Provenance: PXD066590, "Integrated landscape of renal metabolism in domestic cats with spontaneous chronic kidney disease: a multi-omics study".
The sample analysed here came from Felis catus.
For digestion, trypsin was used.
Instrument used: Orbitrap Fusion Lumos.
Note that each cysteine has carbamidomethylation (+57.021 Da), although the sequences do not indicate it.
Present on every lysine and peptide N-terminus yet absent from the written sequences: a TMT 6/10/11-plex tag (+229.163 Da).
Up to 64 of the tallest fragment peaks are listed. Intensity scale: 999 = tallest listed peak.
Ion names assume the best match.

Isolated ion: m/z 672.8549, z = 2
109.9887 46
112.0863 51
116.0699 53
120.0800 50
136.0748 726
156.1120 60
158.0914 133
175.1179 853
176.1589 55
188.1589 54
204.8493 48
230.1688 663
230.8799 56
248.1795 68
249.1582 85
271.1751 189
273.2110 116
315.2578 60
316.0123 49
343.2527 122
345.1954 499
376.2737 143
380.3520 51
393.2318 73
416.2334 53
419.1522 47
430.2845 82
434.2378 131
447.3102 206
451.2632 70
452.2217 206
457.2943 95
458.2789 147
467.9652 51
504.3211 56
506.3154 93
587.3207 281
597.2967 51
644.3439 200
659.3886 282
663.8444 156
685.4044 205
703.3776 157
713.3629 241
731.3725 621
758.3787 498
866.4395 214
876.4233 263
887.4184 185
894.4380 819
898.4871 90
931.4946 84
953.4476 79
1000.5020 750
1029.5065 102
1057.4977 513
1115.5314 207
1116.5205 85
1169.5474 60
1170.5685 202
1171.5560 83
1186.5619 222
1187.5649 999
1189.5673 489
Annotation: y1 +R = 175.12, y3 +YL = 451.26, y6 +GSY = 758.38, y7 +E = 887.42, y8 +L = 1000.50, b1 +D = 345.20, b2 +L = 458.28, b3 +E = 587.32, b4 +G = 644.34, b5 +S = 731.37, b6 +Y = 894.44, b7 +Y = 1057.50, y1-17 = 158.09, y2-17 = 271.18, y3-17 = 434.24, y4-17 = 597.30, b5-18 = 713.36, b6-18 = 876.42, a2 = 430.28, a5 = 703.38, a6 = 866.44, a7 = 1029.51, p-18(2+) = 663.84, Imm-R-17 = 112.09, Imm-Y = 136.07, intact tag = 230.17
Putative IDs:
  DLEGSYYLR - firm
Precursor mass error: +2.1 ppm; Explained intensity: 63%; Bond coverage: 8 of 8; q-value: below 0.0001; Protein match: Dimethylglycine dehydrogenase (DMGDH, A0ABI7YBQ1); Taxon: Felis catus; Residues whose order the peaks leave open: none